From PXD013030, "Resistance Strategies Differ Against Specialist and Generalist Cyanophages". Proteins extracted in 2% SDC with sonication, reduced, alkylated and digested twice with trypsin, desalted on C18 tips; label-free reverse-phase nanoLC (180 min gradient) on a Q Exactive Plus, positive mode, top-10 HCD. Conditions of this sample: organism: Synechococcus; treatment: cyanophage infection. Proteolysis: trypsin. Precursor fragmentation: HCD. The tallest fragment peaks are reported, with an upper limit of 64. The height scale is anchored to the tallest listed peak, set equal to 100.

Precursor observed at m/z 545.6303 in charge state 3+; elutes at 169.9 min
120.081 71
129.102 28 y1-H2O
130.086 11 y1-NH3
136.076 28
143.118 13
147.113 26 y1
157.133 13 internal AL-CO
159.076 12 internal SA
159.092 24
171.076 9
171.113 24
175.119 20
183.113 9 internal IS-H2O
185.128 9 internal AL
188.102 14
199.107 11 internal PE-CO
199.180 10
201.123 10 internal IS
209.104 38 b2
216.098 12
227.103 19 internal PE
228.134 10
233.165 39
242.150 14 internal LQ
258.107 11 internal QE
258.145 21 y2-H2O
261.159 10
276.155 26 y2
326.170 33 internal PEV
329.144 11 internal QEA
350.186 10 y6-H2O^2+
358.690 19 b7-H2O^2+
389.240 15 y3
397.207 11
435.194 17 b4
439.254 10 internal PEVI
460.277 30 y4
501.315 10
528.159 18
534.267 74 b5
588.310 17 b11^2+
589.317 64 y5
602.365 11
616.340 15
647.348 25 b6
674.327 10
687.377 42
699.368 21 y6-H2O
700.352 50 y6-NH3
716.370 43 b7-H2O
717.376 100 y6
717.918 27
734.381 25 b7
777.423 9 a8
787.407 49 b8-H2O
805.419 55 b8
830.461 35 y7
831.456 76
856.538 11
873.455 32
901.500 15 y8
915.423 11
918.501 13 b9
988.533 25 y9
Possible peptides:
* AHPEVISALQEAIEK (99%)
Formula: C72H119N19O24 | Theoretical neutral mass: 1633.8675 Da | Error: +0.9 ppm | Bond coverage: 12 of 14 | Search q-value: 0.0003 | Observed mass: 1633.869 Da | Order taken from the database: A1-H2, P3-E4